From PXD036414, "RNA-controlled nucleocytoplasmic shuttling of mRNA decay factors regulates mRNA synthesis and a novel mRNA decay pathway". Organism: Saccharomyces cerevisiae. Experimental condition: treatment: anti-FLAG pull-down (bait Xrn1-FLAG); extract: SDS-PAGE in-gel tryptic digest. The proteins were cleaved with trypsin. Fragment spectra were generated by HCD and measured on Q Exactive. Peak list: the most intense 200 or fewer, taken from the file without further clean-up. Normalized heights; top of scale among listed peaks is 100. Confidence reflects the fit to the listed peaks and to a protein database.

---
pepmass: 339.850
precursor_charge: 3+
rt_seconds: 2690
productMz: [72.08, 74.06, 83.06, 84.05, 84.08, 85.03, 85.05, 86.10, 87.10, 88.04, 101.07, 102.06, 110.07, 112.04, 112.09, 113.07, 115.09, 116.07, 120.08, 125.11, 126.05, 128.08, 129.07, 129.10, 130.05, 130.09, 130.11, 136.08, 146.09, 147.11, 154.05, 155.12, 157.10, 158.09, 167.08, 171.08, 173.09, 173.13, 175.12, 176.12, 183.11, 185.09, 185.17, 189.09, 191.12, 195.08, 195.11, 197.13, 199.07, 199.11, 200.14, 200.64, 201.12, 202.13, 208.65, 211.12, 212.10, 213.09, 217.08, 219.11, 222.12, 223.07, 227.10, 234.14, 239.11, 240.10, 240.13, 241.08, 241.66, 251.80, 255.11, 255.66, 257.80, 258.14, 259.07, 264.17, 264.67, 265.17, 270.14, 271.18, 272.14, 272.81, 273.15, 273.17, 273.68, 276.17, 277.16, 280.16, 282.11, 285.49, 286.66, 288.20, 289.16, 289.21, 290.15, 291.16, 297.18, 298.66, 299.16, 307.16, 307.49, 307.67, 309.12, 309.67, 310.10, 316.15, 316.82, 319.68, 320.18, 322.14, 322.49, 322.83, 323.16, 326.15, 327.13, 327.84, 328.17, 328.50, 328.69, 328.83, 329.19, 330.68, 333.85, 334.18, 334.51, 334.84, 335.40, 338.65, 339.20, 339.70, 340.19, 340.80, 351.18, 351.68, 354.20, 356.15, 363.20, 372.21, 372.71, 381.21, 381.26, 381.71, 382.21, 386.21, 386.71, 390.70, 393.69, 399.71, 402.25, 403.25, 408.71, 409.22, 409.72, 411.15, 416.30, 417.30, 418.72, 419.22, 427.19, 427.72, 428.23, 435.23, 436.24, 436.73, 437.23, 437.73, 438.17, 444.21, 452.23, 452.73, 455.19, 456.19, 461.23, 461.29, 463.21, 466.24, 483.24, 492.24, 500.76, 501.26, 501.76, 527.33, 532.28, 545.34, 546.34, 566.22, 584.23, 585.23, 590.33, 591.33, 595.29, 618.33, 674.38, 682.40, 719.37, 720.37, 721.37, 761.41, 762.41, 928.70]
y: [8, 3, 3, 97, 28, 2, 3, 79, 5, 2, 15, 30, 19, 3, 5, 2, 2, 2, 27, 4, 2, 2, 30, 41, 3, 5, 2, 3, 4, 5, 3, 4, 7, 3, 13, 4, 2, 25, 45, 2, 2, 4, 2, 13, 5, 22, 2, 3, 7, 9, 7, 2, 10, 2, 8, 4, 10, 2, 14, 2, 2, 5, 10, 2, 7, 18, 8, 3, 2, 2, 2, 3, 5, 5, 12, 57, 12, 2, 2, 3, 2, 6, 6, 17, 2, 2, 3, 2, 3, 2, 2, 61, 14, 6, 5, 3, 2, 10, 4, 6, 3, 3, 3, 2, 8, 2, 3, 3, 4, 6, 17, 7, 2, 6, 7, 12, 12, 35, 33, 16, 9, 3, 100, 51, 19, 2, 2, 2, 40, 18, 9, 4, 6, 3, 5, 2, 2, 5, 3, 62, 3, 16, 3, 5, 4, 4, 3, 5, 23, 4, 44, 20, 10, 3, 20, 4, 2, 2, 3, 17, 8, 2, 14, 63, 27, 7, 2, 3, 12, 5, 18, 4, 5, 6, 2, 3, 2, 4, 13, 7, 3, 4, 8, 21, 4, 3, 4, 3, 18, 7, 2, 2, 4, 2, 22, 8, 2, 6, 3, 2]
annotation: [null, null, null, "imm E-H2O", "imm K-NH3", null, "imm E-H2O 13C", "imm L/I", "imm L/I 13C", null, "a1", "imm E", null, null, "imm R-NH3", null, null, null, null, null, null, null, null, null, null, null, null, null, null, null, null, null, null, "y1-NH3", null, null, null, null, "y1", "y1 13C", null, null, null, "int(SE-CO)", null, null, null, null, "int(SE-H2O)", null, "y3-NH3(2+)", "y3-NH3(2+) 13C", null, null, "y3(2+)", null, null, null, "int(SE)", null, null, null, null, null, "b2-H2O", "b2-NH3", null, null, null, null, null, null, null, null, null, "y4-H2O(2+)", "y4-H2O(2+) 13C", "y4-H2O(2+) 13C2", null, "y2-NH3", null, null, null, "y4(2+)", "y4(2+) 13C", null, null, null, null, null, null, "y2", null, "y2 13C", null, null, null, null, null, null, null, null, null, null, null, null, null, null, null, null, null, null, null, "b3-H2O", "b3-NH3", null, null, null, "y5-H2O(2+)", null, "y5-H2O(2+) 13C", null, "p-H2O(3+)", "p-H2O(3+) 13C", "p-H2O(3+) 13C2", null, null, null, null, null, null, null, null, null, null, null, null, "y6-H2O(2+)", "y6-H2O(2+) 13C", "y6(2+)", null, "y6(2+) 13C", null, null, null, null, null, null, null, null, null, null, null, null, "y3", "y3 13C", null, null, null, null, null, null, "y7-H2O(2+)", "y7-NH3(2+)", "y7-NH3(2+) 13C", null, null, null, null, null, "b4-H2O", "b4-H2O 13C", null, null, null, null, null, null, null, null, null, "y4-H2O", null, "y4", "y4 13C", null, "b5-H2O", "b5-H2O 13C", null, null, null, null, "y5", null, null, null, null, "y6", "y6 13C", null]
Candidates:
- QQSEEKLR - firm
Elemental formula: C41H72N14O16
Monoisotopic mass: 1016.5251 Da
Share of listed intensity explained: 52%
Backbone bonds with an ion: 6 of 7
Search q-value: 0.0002
Protein: 5'-3' exoribonuclease 1 (XRN1, P22147)
Order not fixed by the main ion series: none